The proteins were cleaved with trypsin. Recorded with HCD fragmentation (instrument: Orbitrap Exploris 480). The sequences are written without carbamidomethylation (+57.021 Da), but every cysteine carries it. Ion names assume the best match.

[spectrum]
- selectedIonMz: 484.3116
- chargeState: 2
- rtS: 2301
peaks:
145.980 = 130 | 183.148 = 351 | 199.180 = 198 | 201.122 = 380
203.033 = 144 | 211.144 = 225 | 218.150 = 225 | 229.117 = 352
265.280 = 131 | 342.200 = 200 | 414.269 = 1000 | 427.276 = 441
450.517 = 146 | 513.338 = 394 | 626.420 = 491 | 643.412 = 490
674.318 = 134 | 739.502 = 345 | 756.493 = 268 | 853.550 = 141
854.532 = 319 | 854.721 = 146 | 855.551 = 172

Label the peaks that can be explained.
218.150 (y2); 414.269 (y4); 513.338 (y5); 626.420 (y6); 739.502 (y7); 854.532 (y8); 229.117 (b2); 342.200 (b3); 201.122 (a2)

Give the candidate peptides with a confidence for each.
LDILVPVAK
Assignment confidence: 99%

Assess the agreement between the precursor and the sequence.
Using the theoretical m/z of 484.3130, one obtains an error of -2.8 ppm.

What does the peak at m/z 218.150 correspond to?
At m/z 218.150 the ion is y2, which denotes the last 2 residues (AK), charge 1+.